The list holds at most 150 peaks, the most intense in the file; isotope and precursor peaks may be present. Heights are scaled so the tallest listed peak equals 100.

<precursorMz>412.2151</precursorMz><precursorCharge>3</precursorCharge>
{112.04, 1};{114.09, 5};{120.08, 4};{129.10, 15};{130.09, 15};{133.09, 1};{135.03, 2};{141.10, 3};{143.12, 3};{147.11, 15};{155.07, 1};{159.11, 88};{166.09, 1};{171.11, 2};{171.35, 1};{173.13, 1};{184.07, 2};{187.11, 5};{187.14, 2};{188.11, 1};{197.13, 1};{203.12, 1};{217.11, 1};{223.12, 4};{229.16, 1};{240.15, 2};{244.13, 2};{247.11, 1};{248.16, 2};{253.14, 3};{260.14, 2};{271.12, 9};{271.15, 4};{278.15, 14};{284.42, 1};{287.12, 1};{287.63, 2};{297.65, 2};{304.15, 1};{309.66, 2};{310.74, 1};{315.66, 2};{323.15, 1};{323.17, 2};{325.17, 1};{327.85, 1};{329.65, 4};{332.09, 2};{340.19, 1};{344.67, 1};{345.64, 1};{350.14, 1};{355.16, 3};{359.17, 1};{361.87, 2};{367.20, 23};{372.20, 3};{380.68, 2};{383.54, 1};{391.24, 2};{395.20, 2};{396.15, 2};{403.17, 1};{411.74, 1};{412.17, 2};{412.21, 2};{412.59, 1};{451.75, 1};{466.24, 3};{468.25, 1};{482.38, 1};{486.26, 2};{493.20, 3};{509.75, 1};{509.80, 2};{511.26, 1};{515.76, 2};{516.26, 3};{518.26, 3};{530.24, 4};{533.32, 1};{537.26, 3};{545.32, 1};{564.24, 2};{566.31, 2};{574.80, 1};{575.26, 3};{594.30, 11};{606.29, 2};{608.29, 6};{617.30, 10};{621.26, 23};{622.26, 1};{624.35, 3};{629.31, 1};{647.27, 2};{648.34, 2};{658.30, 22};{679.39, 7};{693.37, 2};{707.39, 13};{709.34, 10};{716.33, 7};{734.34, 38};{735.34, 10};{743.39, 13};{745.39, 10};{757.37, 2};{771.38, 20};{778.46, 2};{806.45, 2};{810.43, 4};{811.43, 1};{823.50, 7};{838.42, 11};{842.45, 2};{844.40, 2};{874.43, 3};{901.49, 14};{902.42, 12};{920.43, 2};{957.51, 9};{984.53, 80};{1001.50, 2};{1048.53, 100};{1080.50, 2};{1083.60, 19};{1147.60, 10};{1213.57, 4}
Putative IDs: {"SVM[Oxidation]RPEQIMK": 0.99}
Modified residues: oxidation on M3; Elemental formula: C51H91N15O16S2; Precursor mass error: +2.0 ppm; Matched intensity: 49%; Organism: Homo sapiens; Neutral mass: 1233.623 Da; Order not shown by the fragments: E6-Q7
Peaks accounted for: 129.10 y1-H2O; 130.09 y1-NH3; 147.11 y1; 159.11 a2; 187.11 b2; 188.11 b2 iso1; 260.14 y2-H2O; 278.15 y2; 355.16 int PEQ; 391.24 y3; 468.25 int PEQI; 511.26 int RPEQ; 515.76 y8-H2O^2; 516.26 y8-NH3^2; 530.24 int M[Oxidation]RPE; 648.34 y5; 745.39 y6; 844.40 b7; 901.49 y7; 984.53 y8-CH4SO; 1048.53 y8; 1083.60 y9-CH4SO; 1147.60 y9

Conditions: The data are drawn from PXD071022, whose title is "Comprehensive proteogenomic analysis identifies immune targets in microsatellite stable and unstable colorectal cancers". The material is from Homo sapiens. Sample conditions: material: primary tumor tissue (colon); clinical group: gastrointestinal stromal tumor; extract: HLA class I peptides (W6/32 immunoprecipitation). The samples were not digested with a protease. Recorded on Orbitrap Ascend.